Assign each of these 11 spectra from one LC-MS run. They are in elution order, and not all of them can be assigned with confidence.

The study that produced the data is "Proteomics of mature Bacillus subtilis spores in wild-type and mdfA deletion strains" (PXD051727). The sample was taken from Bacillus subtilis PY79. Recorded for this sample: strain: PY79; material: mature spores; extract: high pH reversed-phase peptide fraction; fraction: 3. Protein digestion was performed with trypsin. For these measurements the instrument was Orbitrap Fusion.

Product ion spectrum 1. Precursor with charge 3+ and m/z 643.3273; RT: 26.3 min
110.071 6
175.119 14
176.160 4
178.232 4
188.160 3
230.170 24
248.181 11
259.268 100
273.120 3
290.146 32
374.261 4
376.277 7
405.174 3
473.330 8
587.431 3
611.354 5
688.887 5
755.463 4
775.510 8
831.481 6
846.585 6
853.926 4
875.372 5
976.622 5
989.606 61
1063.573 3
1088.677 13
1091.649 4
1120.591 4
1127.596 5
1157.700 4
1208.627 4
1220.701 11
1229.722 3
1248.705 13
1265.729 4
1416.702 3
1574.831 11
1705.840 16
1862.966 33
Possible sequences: {"[TMT6plex]-K[TMT6plex]TSVDVC[Carbamidomethyl]QM[Oxidation]N[Deamidated]DR": "high, 90%"}
Mass error: +2.9 ppm | Protein match: Putative lipid kinase BmrU (bmrU, P39074)
Identified fragments:
175.119	y1+
230.170	intact tag
273.120	y2-NH3+
290.146	y2+
405.174	y3+
587.431	b1+
688.887	b8++
775.510	b3+
875.372	y7-CH4SO+
989.606	b5+
1088.677	b6+
1248.705	b7+
1574.831	b10-CH4SO+

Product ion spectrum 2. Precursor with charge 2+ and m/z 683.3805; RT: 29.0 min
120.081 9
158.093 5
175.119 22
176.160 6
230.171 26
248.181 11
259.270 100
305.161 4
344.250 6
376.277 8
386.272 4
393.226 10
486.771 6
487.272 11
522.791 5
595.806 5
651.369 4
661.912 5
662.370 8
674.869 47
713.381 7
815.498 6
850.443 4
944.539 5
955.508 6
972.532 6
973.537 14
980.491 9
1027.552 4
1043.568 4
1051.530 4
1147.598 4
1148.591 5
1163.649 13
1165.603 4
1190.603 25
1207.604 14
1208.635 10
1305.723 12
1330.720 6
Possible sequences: {"[TMT6plex]-REQSIEAFR as its M+1 isotope": "very high, 99%"}
Protein match: Small, acid-soluble spore protein Tlp (tlp, Q45060)
Identified fragments:
120.081	immonium F
158.093	y1-NH3+
175.119	y1+
230.171	intact tag
305.161	y2-NH3+
386.272	b1+
393.226	y3+
486.771	b6++
487.272	b6++ M+1
713.381	b4-NH3+
850.443	y7+
944.539	a6+
955.508	b6-NH3+
972.532	b6+
973.537	b6+ M+1
1043.568	b7+

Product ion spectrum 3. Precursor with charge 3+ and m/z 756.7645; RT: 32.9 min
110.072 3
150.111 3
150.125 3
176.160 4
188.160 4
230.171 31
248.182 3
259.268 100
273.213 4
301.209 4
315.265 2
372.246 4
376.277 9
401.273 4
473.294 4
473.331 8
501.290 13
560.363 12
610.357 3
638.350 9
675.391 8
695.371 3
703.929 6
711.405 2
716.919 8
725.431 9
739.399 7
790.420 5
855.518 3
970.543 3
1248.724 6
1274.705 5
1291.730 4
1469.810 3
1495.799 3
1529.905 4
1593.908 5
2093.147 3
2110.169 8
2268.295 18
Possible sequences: {"[TMT6plex]-AAEHTPSVVK[TMT6plex]N[Deamidated]DSPK[TMT6plex]": "very high, 99%"}
Mass error: -0.6 ppm | Protein match: Uncharacterized protein YhcC (yhcC, P54587)
Identified fragments:
110.072	immonium H
230.171	intact tag
273.213	a1+
301.209	b1+
372.246	b2+
376.277	y1+
473.294	a3+
473.331	y2+
501.290	b3+
560.363	y3+
610.357	a4+
638.350	b4+
675.391	y4+
711.405	a5+
739.399	b5+
790.420	y5+
855.518	int(PSVVK[TMT6plex]N[Deamidated])
1529.905	y10+
1593.908	b11+
2268.295	precursor+

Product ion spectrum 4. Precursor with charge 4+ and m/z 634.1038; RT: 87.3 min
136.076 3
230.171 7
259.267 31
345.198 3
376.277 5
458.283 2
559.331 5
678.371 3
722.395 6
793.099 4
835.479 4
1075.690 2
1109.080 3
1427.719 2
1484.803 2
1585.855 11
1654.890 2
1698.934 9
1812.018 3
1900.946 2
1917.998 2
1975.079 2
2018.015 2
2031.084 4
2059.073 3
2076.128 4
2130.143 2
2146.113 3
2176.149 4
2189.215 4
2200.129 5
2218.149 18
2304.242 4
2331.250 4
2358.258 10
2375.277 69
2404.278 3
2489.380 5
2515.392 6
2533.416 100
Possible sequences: {"[TMT6plex]-DITYLLTEEEK[TMT6plex]ENVK[TMT6plex] plus a sodium ion in place of a proton (+21.982 Da), site not determined": "high, 90%"}
Protein match: D-alanyl-D-alanine carboxypeptidase DacB (dacB, P35150)
Identified fragments:
136.076	immonium Y
230.171	intact tag
345.198	b1+
376.277	y1+
458.283	b2+
559.331	b3+
722.395	b4+
835.479	b5+
1075.690	y5+
1484.803	y8+
1585.855	y9+
1698.934	y10+
1812.018	y11+
1975.079	y12+
2031.084	a13+
2059.073	b13+
2076.128	y13+
2189.215	y14+
2533.416	precursor+

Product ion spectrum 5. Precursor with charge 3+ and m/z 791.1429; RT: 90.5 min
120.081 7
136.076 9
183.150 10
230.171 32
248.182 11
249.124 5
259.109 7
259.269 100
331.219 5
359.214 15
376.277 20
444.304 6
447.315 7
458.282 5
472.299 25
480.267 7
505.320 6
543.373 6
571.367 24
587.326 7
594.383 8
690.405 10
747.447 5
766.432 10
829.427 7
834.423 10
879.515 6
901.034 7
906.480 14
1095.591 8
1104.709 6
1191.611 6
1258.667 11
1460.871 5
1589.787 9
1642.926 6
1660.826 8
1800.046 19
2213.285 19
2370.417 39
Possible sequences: {"[TMT6plex]-ELVPIEVQEK[TMT6plex]LEEK[TMT6plex] as its M+1 isotope": "very high, 99%"}
Protein match: UPF0754 membrane protein YheB (yheB, O07543)
Identified fragments:
230.171	intact tag
331.219	a1+
359.214	b1+
376.277	y1+
444.304	a2+
472.299	b2+
505.320	y2+
543.373	a3+
571.367	b3+
747.447	y4+
1104.709	y5+
1460.871	y8+
1800.046	y11+
2370.417	precursor+

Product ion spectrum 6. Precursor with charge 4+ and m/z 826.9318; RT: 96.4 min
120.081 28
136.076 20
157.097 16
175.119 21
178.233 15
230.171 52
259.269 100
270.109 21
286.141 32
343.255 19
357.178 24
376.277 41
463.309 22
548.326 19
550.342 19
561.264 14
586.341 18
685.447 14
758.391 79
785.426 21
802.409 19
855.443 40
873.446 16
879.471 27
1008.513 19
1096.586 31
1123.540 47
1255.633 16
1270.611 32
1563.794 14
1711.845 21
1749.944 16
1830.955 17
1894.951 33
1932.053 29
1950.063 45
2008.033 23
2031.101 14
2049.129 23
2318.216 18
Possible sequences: {"[TMT6plex]-VSAGEDDTSK[TMT6plex]DMLALVDELASM[Oxidation]SSK[TMT6plex] as its M+2 isotope": "low, 55%"}
Identified fragments:
230.171	intact tag
376.277	y1+
463.309	y2+
550.342	y3+
855.443	y6+
1563.794	b11+

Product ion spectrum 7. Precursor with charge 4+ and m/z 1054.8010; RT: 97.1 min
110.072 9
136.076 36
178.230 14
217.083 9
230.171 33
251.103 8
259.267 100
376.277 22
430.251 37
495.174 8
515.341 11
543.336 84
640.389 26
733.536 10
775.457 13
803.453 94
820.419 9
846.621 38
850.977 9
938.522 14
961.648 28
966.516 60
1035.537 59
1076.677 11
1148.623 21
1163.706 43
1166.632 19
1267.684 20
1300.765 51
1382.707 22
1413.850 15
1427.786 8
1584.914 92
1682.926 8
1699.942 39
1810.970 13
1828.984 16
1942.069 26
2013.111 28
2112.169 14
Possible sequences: {"[TMT6plex]-AELPYYSLTDYDTLTEVALEN[Deamidated]GNIHSDDLK[TMT6plex]K[TMT6plex]": "high, 95%"}
Mass error: +0.7 ppm | Protein match: Orotate phosphoribosyltransferase (pyrE, P25972)
Identified fragments:
110.072	immonium H
136.076	immonium Y
217.083	int(TD)
230.171	intact tag
251.103	int(YS)
376.277	y1+
430.251	b2+
495.174	int(TDYD)
515.341	a3+
543.336	b3+
640.389	b4+
733.536	y2+
775.457	a5+
803.453	b5+
846.621	y3+
938.522	a6+
961.648	y4+
966.516	b6+
1035.537	b7-H2O+
1076.677	y5+
1148.623	b8-H2O+
1163.706	y6+
1166.632	b8+
1267.684	b9+
1300.765	y7+
1382.707	b10+
1413.850	y8+
1584.914	y10+
1682.926	y11-NH3+
1699.942	y11+
1810.970	y12-H2O+
1828.984	y12+
1942.069	y13+
2013.111	y14+
2112.169	y15+

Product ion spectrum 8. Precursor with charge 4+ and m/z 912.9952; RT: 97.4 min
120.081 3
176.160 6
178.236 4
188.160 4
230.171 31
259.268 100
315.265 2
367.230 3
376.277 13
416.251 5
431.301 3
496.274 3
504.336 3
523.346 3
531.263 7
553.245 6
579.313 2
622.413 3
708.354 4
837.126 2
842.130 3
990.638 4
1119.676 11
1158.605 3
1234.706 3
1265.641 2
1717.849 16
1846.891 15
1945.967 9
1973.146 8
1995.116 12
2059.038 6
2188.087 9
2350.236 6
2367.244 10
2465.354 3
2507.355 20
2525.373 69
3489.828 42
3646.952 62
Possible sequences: {"[TMT6plex]-WYGESYEK[TMT6plex]TDEVLEIIDEEK[TMT6plex]QK[TMT6plex] as its M+1 isotope": "very high, 98%"}
Protein match: Putative acetyltransferase YjbC (yjbC, O31601)
Identified fragments:
230.171	intact tag
376.277	y1+
416.251	b1+
431.301	y3++
504.336	y2+
579.313	b2+
990.638	y4+
1119.676	y5+
1234.706	y6+
1717.849	b10+
1846.891	b11+
1945.967	b12+
2059.038	b13+
2188.087	b14+

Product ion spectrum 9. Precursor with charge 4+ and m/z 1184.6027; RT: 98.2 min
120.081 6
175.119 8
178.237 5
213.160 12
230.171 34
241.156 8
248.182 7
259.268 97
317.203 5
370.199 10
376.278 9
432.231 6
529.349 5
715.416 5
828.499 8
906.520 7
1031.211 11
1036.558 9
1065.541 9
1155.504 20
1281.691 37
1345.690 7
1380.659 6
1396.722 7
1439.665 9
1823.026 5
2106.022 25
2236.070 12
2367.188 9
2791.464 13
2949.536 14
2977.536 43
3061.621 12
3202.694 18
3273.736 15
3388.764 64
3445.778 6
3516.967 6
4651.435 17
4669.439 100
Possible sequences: {"[TMT6plex]-SNQGTC[Carbamidomethyl]YN[Deamidated]QRPIVSVGDEVVK[TMT6plex]GEILADGPSM[Oxidation]ELGELALGR as its M+1 isotope": "moderate, 65%", "[TMT6plex]-SN[Deamidated]QGTC[Carbamidomethyl]YNQ[Deamidated]RPIVSVGDEVVK[TMT6plex]GEILADGPSM[Oxidation]ELGELALGR": "very low, 20%"}
Identified fragments, assuming the first:
175.119	y1+
230.171	intact tag
317.203	b1+
529.349	y5+
715.416	y7+
828.499	y8+
1155.504	b8+
1281.691	y13-CH4SO+
1345.690	y13+
1396.722	y14-CH4SO+
1439.665	b10+
2236.070	b18+
2791.464	b21+
2949.536	a23+
2977.536	b23+

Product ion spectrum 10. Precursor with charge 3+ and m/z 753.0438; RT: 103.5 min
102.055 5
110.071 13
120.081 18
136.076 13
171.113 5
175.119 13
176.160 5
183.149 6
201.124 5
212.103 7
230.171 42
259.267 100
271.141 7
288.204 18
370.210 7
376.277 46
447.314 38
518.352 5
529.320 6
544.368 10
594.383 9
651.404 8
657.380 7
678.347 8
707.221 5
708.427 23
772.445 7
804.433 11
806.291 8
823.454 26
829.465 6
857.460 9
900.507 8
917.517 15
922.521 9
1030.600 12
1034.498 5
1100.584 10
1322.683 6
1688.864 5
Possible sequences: {"[TMT6plex]-ASLEAAGAEAVLANLEGSPEE": "very low, 35%"}
Identified fragments:
102.055	immonium E
230.171	intact tag
772.445	b6+
829.465	b7+
900.507	b8+
1100.584	b10+

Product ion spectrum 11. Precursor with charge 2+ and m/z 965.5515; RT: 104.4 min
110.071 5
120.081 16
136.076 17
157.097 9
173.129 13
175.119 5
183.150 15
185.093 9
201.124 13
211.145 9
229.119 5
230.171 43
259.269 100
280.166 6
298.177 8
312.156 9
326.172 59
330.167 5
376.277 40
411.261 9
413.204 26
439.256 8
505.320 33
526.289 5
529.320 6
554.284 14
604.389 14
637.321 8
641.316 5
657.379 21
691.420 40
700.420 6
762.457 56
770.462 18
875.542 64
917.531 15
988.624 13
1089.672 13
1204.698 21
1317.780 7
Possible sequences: {"TVSPLDIDTIIASVEK[TMT6plex]": "high, 95%"}
Mass error: +0.6 ppm | Protein match: Pyruvate dehydrogenase E1 component subunit beta (pdhB, P21882)
Identified fragments:
157.097	int(SP-CO)
173.129	a2+
183.150	int(PL-CO)
185.093	int(SP)
201.124	b2+
211.145	int(PL)
229.119	int(LD)
230.171	intact tag
280.166	int(SPL-H2O)
298.177	int(SPL)
312.156	int(IDT-H2O)
326.172	int(PLD)
330.167	int(IDT)
376.277	y1+
413.204	int(SPLD)
439.256	int(PLDI)
505.320	y2+
554.284	int(PLDID)
604.389	y3+
691.420	y4+
762.457	y5+
875.542	y6+
988.624	y7+
1089.672	y8+
1204.698	y9+
1317.780	y10+